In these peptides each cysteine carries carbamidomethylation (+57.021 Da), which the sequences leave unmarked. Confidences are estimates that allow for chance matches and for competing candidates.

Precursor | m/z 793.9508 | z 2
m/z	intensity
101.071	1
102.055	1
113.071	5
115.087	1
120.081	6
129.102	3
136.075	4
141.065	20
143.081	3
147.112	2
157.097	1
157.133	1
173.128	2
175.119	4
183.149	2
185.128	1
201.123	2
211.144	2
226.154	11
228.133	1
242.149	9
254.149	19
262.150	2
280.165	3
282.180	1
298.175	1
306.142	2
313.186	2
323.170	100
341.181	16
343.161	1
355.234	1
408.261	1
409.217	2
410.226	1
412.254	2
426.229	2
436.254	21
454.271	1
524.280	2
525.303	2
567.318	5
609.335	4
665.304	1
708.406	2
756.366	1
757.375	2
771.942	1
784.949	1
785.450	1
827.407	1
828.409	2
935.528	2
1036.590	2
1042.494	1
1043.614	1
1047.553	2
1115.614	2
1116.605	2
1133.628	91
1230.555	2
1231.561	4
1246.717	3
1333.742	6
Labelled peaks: 175.119 = y1, 262.150 = y2, 409.217 = y3, 609.335 = y5, 708.406 = y6, 935.528 = y8, 1133.628 = y10, 567.318 = y10++, 1246.717 = y11, 1333.742 = y12, 141.065 = b1, 254.149 = b2, 341.181 = b3, 1115.614 = y10-H2O, 1116.605 = y10-NH3, 323.170 = b3-H2O, 436.254 = b4-H2O, 113.071 = a1, 226.154 = a2, 313.186 = a3, 784.949 = precursor-H2O++, 173.128 = IS-CO internal, 183.149 = IP-CO internal, 201.123 = IS internal, 211.144 = IP internal, 228.133 = NL internal, 280.165 = SIP-H2O internal, 298.175 = SIP internal, 525.303 = PTNLV internal, 120.081 = immonium F, 785.450 = precursor-H2O++ isotope
Proposed sequence: (carb)-PISIPTNLVSLFSR (99%)
Mods: carbamylation on the N-terminus; Molecular formula: C72H119N19O21; Calculated mass: 1585.8828 Da; Bonds covered: 10 of 13; Protein's organism: Homo sapiens; Precursor neutral mass: 1585.887 Da; Residues whose order the peaks leave open: P5-T6, N7-L8, S10-L11

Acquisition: This sample is of Homo sapiens origin. Sample details: material: cell line; strain: 59M. Peptides were generated by digestion with trypsin. Fragmentation type: HCD.